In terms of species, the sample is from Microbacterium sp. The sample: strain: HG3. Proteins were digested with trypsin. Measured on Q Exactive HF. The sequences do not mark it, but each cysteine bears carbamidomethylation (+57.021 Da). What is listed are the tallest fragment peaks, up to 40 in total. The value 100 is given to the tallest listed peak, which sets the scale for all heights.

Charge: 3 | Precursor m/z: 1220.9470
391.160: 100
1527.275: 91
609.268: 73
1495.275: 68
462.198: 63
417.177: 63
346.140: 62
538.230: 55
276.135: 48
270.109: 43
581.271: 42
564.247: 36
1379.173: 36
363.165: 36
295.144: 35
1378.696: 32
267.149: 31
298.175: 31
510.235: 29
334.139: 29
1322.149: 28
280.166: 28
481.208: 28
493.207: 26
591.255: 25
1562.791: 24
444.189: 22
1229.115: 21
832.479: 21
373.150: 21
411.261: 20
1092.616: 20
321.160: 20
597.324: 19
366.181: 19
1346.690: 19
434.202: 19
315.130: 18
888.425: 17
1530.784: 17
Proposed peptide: DGAFFAPTVLADVTPEM(+15.99)NVYREELFGPAAVVYR
ID confidence: 0.60
Precursor neutral mass: 3659.819 Da
Marked peaks: 832.479 = y8, 1092.616 = y10, 391.160 = b4, 538.230 = b5, 609.268 = b6, 321.160 = y2-NH3, 373.150 = b4-H2O, 591.255 = b6-H2O, 888.425 = b9-H2O, 363.165 = a4, 510.235 = a5, 581.271 = a6, 276.135 = int. GAF, 280.166 = int. PTV-H2O, 298.175 = int. PTV, 366.181 = int. AFF, 411.261 = int. PTVL, 597.324 = int. PTVLAD